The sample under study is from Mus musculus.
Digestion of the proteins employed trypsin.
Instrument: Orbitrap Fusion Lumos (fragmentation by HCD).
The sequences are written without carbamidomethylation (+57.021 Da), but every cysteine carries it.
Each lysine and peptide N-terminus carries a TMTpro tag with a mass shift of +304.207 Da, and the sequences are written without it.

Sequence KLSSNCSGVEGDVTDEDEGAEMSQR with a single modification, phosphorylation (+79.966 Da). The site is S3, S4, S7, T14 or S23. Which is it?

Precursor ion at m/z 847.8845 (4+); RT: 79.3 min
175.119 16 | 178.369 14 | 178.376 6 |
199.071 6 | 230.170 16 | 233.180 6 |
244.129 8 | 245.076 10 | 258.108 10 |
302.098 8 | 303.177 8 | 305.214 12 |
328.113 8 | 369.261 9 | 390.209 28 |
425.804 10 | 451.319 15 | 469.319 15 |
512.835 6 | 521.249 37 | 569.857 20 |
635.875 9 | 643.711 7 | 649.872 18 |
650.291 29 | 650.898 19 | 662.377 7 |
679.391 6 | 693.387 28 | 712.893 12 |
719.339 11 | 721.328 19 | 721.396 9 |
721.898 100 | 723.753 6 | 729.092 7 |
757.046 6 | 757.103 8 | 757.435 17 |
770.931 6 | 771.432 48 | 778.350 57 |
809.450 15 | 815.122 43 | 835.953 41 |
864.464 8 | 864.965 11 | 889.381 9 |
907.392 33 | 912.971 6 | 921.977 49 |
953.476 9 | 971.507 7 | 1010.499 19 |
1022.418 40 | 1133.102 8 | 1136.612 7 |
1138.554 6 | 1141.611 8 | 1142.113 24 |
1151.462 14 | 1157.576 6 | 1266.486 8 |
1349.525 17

What is seen for b8++ at 721.898, b9++ at 771.432 and b12++ at 921.977 fits T14 and does not fit S7. There is a fit between y4 at 521.249, y7 at 778.350 and y9 at 1022.418 and T14, and none between y4 at 521.249, y7 at 778.350 and y9 at 1022.418 and S23. Take b8++ at 721.898, b9++ at 771.432 and b12++ at 921.977: this evidence fits T14 and not S4. T14 is the site: KLSSNCSGVEGDVT[+79.9663]DEDEGAEMSQR.

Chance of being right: 0.99
Peaks accounted for: 175.119 -> y1 | 303.177 -> y2 | 390.209 -> y3 | 521.249 -> y4 | 650.291 -> y5 | 721.328 -> y6 | 778.350 -> y7 | 907.392 -> y8 | 1022.418 -> y9 | 1151.462 -> y10 | 1266.486 -> y11 | 369.261 -> b1++ | 425.804 -> b2++ | 469.319 -> b3++ | 512.835 -> b4++ | 569.857 -> b5++ | 649.872 -> b6++ | 693.387 -> b7++ | 721.898 -> b8++ | 771.432 -> b9++ | 835.953 -> b10++ | 864.464 -> b11++ | 921.977 -> b12++ | 971.507 -> b13++ | 889.381 -> y8-H2O | 1349.525 -> y12-H3PO4 | 712.893 -> b8-H2O++ | 912.971 -> b12-H2O++ | 244.129 -> internal SGV | 245.076 -> internal DE | 258.108 -> internal EGA | 302.098 -> internal EGD | 305.214 -> tag ion | 864.965 -> b11++ isotope